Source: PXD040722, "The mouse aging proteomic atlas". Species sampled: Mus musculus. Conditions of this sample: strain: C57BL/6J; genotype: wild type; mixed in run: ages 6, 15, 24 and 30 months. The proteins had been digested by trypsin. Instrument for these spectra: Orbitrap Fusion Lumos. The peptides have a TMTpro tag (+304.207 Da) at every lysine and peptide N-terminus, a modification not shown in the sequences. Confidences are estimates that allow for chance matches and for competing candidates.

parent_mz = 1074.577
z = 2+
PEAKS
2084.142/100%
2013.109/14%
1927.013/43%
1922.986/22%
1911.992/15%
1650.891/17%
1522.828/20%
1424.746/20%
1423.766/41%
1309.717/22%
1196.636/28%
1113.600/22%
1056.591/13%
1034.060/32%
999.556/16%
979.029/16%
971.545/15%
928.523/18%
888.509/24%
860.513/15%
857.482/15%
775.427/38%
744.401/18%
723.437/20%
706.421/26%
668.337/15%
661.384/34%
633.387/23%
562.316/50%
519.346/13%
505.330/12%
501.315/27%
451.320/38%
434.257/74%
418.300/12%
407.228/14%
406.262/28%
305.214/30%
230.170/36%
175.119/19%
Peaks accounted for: 175.12 -> y1, 501.32 -> y4, 744.40 -> y6, 857.48 -> y7, 928.52 -> y8, 999.56 -> y9, 1113.60 -> y10, 434.26 -> b1, 562.32 -> b2, 661.38 -> b3, 775.43 -> b4, 888.51 -> b5, 1196.64 -> y11-CH4SO, 1309.72 -> y12-CH4SO, 1423.77 -> y13-CH4SO, 1522.83 -> y14-CH4SO, 1650.89 -> y15-CH4SO, 971.55 -> b6-CH4SO, 406.26 -> a1, 633.39 -> a3, 860.51 -> a5, 305.21 -> intact tag
Candidates:
- EQVNLM[Oxidation]NAAINELNVR [confident]
PTMs: oxidation on M6 | Share of listed intensity explained: 56% | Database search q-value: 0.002 | Source protein: A-kinase anchor protein 9 (Akap9, Q70FJ1) | Residues: 465-480 | Precursor neutral mass: 2147.139 Da | Residues whose order the peaks leave open: N11-E12, L13-V15